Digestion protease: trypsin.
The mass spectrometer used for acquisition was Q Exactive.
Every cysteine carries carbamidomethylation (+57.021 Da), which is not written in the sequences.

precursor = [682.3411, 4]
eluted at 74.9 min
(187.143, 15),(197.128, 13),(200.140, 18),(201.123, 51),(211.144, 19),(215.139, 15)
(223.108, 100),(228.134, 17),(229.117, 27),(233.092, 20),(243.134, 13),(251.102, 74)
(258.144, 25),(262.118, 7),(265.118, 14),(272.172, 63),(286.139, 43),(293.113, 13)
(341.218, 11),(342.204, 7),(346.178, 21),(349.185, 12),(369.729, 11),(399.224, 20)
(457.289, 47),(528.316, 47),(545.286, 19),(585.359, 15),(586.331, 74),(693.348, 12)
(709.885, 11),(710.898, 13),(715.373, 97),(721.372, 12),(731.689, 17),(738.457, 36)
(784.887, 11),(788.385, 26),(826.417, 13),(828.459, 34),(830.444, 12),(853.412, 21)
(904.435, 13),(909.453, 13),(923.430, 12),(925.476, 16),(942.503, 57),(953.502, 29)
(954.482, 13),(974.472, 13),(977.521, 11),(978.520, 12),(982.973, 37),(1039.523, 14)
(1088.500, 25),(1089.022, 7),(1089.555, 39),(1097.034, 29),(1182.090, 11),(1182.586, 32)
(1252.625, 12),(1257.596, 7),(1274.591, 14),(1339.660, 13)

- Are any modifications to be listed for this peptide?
  Nope.

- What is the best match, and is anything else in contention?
  YSIGIDLGTTHSAASYFNLEEGKPR (confidence 0.99)

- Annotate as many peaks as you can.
  int. NL-28	200.14
int. SI	201.12
int. LE-28	215.14
a2	223.11
int. NL	228.13
int. ID	229.12
b2-18	233.09
int. LE	243.13
b2	251.10
int. SIG	258.14
int. FN	262.12
y2	272.17
int. GID	286.14
int. IDL	342.20
b3-18	346.18
y6-18^2	349.19
int. IGID	399.22
y4	457.29
y9^2	545.29
y5	586.33
y19^3	693.35
y6	715.37
y20^3	731.69
y14^2	784.89
y22^3	788.39
y7	828.46
y15^2	853.41
precursor^3	909.45
y8-17	925.48
y8	942.50
y18-17^2	974.47
y18^2	982.97
y19^2	1039.52
y9	1089.56
y20^2	1097.03
y22^2	1182.09
y10	1252.63
y11	1339.66

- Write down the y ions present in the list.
  y2, y4, y5, y6, y7, y8, y9, y10, y11, y14, y15, y18, y19, y20 and y22.

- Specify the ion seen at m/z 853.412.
  The signal at m/z 853.412 corresponds to y15^2, namely the last 15 residues (HSAASYFNLEEGKPR), charge 2+.

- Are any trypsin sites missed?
  There are none.

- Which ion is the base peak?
  The signal at m/z 223.108 corresponds to a2, namely the first 2 residues (YS), charge 1+, minus CO.